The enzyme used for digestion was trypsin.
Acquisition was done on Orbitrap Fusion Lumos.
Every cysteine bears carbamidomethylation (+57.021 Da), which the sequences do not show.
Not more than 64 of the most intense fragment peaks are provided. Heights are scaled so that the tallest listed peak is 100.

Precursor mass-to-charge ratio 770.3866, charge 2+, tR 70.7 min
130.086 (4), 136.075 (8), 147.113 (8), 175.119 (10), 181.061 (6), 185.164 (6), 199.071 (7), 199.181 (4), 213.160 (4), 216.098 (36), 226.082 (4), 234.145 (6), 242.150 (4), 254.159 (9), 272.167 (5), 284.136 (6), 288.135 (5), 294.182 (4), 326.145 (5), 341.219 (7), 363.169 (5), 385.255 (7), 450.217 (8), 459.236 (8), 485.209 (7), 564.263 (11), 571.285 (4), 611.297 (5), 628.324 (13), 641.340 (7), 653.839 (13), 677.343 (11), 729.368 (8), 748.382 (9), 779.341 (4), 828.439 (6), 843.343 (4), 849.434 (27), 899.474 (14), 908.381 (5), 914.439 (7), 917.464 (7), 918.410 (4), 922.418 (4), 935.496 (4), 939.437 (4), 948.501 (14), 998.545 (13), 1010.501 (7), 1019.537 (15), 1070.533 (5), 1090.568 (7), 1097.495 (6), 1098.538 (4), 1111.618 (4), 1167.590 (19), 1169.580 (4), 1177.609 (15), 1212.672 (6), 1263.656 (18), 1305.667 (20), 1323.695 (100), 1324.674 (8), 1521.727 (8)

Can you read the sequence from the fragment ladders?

Charge 2+ and m/z 770.3866 put the neutral mass of the precursor at 1538.759 Da.

Series: y; read from: C-terminus; start: water plus a proton (19.018):
y1 147.113: +128.095 = K
y2 234.145: +87.032 = S
y4 450.217: +216.072 = a gap that may be D + T, or E + S (this step gives no order)
y5 564.263: +114.046 = N
y6 677.343: +113.080 = L/I
y7 748.382: +71.039 = A
y8 849.434: +101.052 = T
y9 948.501: +99.067 = V
y10 1019.537: +71.036 = A
y12 1177.609: +158.072 = a gap that may be A + S, or G + T (this step gives no order)
y13 1324.674: +147.065 = F
Going from the last y ion to the whole peptide (MH+): 215.09 = a gap that may be N + T, or Q + S (this step gives no order)

b fragments, read from the N-terminus, starting with one proton (1.007):
b2 216.098: +215.091 = a gap that may be N + T, or Q + S (this step gives no order)
b3 363.169: +147.071 = F

These steps get as far as {215.091}F{158.072}AVTALN{216.072}SK, leaving the gaps open. Mass does not tell L from I, so L stands for either.

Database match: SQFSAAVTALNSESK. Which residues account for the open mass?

SQ weighs 215.091, for the gap of 215.091.
SA weighs 158.069, for the gap of 158.072.
SE weighs 216.075, for the gap of 216.072.
Peptide mass: 1538.758 Da (calculated).

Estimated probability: 99%
Fragment matches: y1-NH3 (130.086) | y1 (147.113) | b2-NH3 (199.071) | b2 (216.098) | y2 (234.145) | int AAV (242.150) | b3 (363.169) | y4 (450.217) | y5 (564.263) | y13-H2O 2+ (653.839) | y6 (677.343) | y7 (748.382) | y8 (849.434) | y9 (948.501) | y10 (1019.537) | y12 (1177.609) | y13 (1324.674)